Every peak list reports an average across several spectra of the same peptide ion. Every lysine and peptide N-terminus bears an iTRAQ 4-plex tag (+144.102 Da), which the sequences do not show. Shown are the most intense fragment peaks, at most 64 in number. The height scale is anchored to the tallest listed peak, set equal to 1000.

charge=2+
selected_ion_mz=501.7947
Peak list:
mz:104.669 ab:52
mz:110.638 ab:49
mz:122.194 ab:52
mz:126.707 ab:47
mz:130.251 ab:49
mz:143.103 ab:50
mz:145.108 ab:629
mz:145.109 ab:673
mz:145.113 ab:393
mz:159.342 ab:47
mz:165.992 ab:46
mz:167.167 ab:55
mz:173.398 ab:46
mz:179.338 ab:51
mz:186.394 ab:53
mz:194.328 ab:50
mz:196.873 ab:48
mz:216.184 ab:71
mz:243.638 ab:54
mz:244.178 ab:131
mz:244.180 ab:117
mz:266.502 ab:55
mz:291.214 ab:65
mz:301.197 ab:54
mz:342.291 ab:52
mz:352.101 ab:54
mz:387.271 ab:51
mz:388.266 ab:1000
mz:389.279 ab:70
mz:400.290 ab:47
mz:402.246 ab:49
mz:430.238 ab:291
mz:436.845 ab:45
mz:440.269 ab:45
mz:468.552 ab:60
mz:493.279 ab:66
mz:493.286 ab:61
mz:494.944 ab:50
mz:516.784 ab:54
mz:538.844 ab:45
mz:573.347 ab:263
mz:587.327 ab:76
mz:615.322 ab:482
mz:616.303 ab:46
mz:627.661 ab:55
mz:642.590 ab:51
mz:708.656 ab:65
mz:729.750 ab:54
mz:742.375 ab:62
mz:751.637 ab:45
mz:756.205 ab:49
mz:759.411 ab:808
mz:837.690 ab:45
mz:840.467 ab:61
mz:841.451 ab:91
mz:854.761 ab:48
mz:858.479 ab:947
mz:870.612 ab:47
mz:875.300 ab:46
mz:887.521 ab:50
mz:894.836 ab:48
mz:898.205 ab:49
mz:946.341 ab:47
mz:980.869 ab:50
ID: VGEANPK
Conf.: 98%
Calculated monoisotopic mass: 1001.5749 Da
Cleavages seen: 5 of 6
Explained peaks:
intact tag	145.109
a_1	216.184
b_1	244.178
y_1	291.214
b_2	301.197
y_2	388.266
a_3	402.246
b_3	430.238
precursor-NH3++	493.279
y_4	573.347
a_5	587.327
b_5	615.322
y_6-NH3	742.375
y_6	759.411

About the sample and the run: The sample was prepared from Plasmodium falciparum. Ion dissociation was performed by HCD.